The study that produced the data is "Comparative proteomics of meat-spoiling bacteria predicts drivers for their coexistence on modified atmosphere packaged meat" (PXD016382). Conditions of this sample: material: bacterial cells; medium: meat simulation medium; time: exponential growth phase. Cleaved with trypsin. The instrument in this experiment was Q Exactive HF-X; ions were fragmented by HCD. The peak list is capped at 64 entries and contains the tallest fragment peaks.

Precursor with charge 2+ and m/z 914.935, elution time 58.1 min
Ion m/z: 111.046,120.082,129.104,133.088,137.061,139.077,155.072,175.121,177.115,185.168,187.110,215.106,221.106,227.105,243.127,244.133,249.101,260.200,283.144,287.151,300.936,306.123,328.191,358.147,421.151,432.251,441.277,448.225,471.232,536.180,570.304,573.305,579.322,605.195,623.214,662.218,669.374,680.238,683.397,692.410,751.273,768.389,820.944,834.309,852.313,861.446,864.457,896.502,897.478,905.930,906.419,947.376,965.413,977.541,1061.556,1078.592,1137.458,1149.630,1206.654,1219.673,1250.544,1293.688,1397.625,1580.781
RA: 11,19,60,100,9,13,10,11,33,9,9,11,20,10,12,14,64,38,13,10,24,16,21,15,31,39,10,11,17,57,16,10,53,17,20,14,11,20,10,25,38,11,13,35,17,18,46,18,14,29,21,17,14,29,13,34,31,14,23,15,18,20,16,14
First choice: (-17.03)-QHGDDSGATLGDIFGDKL - firm
Mods: cyclisation to pyroglutamate on the N-terminus
Monoisotopic mass: 1827.8275 Da
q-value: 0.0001
Protein: 30S ribosomal protein S1 (rpsA, A0AB35G0T7)
Position in protein: 380-397
Order not shown by the fragments: Q1-H2, G11-D12, G15-D16, K17-L18
Matched peaks: imm(F) at 120.082, a2 at 221.106, int(DK) at 244.133, b2 at 249.101, y2 at 260.200, b3 at 306.123, b4 at 421.151, y4 at 432.251, int(FGDK) at 448.225, b5 at 536.180, y5 at 579.322, b6 at 623.214, b7-18 at 662.218, b7 at 680.238, y6 at 692.410, b8 at 751.273, b9-18 at 834.309, y8 at 864.457, precursor-18^2+ at 905.930, precursor-17^2+ at 906.419, b10 at 965.413, y9 at 977.541, y10-17 at 1061.556, y10 at 1078.592, b12 at 1137.458, y11 at 1149.630, y12 at 1206.654, b13 at 1250.544, y13 at 1293.688, b14 at 1397.625